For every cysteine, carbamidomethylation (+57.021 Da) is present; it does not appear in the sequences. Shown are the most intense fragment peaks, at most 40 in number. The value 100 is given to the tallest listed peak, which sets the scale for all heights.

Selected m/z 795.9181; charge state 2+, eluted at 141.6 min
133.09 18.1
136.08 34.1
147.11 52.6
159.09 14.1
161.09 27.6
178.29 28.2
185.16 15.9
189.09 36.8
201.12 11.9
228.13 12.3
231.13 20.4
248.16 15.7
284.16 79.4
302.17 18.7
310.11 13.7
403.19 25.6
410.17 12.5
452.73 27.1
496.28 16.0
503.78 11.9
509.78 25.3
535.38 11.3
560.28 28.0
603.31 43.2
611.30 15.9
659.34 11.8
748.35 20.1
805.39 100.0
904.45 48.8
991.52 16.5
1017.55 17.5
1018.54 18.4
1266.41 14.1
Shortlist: {"AWKSTLVGHDTFTK": "99%"}
PTMs: none | Calculated mass: 1589.8202 Da | Precursor error: +0.9 ppm | Bonds covered: 9 of 13 | Protein's organism: Streptomyces avidinii | Neutral mass: 1589.822 Da | Specificity: one end was not made by the enzyme | Residues whose order the peaks leave open: A1-K3, S4-T5, T11-F12
Peak assignments:
133.09 18.1 (none)
136.08 34.1 (none)
147.11 52.6 (y1)
159.09 14.1 (imm. W)
161.09 27.6 (int(ST-CO))
178.29 28.2 (none)
185.16 15.9 (none)
189.09 36.8 (int(ST))
201.12 11.9 (none)
228.13 12.3 (none)
231.13 20.4 (none)
248.16 15.7 (y2)
284.16 79.4 (int(STL-H2O))
302.17 18.7 (int(STL))
310.11 13.7 (int(GHD))
403.19 25.6 (y7++)
410.17 12.5 (none)
452.73 27.1 (y8++)
496.28 16.0 (y4)
503.78 11.9 (none)
509.78 25.3 (none)
535.38 11.3 (none)
560.28 28.0 (none)
603.31 43.2 (y11++)
611.30 15.9 (y5)
659.34 11.8 (none)
748.35 20.1 (y6)
805.39 100.0 (y7)
904.45 48.8 (y8)
991.52 16.5 (none)
1017.55 17.5 (y9)
1018.54 18.4 (y9 M+1)
1266.41 14.1 (none)

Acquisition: The material is from Homo sapiens. Recorded for this sample: strain: OSU-CLL; material: cells; treatment: alkyne-tagged analog 19; time: 2 h; extract: click-chemistry biotin azide streptavidin pull-down, tryptic digest. Proteins were subjected to digestion with trypsin. The peptide ions were fragmented by HCD; the mass spectrometer was Orbitrap Fusion Lumos.